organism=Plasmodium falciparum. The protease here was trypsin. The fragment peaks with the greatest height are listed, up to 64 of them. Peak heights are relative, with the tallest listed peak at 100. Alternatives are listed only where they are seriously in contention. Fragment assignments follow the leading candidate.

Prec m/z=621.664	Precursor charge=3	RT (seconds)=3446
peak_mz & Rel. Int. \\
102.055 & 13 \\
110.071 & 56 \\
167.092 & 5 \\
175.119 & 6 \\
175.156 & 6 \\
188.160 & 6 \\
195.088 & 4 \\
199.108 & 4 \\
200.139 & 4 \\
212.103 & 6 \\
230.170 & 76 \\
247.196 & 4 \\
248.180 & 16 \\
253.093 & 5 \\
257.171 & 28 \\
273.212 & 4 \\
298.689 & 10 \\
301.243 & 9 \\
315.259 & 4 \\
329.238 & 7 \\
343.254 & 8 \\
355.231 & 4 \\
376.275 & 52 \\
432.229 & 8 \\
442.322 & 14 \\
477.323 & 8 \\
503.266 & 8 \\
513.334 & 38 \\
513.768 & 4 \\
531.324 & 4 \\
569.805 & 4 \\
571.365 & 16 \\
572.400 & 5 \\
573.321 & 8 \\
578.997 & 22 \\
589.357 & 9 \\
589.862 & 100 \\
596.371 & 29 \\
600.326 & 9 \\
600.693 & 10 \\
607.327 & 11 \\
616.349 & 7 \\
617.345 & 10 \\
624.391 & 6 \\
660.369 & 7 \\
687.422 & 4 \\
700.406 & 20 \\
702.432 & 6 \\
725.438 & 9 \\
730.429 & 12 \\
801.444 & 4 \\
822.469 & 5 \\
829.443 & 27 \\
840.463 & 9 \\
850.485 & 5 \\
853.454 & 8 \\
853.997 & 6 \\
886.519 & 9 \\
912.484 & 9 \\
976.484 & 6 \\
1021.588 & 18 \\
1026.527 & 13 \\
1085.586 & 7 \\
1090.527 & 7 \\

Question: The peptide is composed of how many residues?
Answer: 11 amino acid residues.

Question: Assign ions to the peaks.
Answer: 376.275 (y1 +K(tmt)), 513.334 (y2 +H), 257.171 (y2++), 660.369 (y3 +M(ox)), 343.254 (b1 +(tmt)-L), 442.322 (b2 +V), 571.365 (b3 +E), 700.406 (b4 +E), 829.443 (b5 +E), 976.484 (b6 +M(ox)), 1090.527 (b7 +N), 596.371 (y3-CH4SO), 912.484 (b6-CH4SO), 1026.527 (b7-CH4SO), 315.259 (a1), 600.326 (p-CH4SO+++), 102.055 (imm. E), 110.071 (imm. H), 230.170 (whole tag)

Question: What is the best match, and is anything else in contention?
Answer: (tmt)-LVEEEM(ox)NLM(ox)HK(tmt) (0.99)

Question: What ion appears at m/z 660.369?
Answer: m/z 660.369: y3, the last 3 residues (MHK), charge 1+.